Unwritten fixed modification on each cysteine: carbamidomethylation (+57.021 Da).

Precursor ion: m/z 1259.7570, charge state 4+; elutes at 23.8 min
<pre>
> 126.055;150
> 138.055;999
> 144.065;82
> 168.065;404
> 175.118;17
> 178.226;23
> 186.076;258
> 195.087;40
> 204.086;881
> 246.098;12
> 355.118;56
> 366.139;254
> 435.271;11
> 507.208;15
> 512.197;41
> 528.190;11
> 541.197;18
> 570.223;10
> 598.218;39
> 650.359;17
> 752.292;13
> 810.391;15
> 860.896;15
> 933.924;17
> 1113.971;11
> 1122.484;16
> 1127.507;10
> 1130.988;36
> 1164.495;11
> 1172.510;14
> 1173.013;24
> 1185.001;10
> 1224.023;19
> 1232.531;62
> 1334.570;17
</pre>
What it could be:
* GHCWGPGPTQCVNCSQFLR, glycosylated (about 2774 Da of glycan, composition uncertain), taking the precursor as the M+1 isotope peak, high, 90%
Neutral mass: 5034.999 Da
Fragment ions: 138.055 is HexNAc fragment | 144.065 is HexNAc fragment | 168.065 is HexNAc-2H2O | 175.118 is y1 | 186.076 is HexNAc-H2O | 195.087 is b2 | 204.086 is HexNAc | 355.118 is b3 | 366.139 is HexHexNAc | 435.271 is y3 | 512.197 is HexHexNAcFuc | 528.190 is Hex2HexNAc | 541.197 is b4 | 570.223 is a5 | 598.218 is b5 | 650.359 is y5 | 752.292 is b7 | 810.391 is y6 | 860.896 is y15²⁺ | 1130.988 is Y0²⁺ | 1232.531 is Y1²⁺

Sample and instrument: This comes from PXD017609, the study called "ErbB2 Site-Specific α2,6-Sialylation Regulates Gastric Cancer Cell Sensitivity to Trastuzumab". The sample was obtained from Homo sapiens. The sample: material: ErbB2 immunoprecipitate, gel band. The protein sample was treated with trypsin for digestion. Fragment spectra were generated by HCD and measured on Orbitrap Fusion.